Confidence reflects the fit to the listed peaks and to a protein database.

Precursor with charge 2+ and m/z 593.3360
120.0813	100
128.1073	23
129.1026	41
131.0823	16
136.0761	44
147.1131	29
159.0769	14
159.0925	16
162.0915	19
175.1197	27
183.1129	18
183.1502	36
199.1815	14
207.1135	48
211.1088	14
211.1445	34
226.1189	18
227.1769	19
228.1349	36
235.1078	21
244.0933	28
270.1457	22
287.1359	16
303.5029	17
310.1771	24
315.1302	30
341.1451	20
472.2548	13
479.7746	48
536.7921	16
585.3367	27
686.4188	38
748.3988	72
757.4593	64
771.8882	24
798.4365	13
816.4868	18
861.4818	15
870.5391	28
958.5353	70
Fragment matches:
175.1197  y1
472.2548  y4
585.3367  y5
748.3988  y6
861.4818  y7
958.5353  y8
479.7746  y8 2+
536.7921  y9 2+
228.1349  b2
211.1088  b2-NH3
136.0761  imm Y
Candidate: LNPLYLEAPR
Posterior probability: 0.99
Could also be: none found
Modified residues: none; Calculated monoisotopic mass: 1184.6554 Da; Intensity explained: 32%; Backbone bonds with an ion: 7 of 9; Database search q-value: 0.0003; Residues whose order the peaks leave open: E7-P9

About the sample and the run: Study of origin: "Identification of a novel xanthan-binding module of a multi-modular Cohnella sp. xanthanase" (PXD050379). Sample organism: Cohnella sp. Recorded for this sample: strain: 56 VKM B-36720; genome: JAZDQE000000000; material: culture supernatant (secretome); extract: in-gel tryptic digest. The digesting enzyme was trypsin. Mass spectrometer: Q Exactive HF. Fragmentation method: HCD.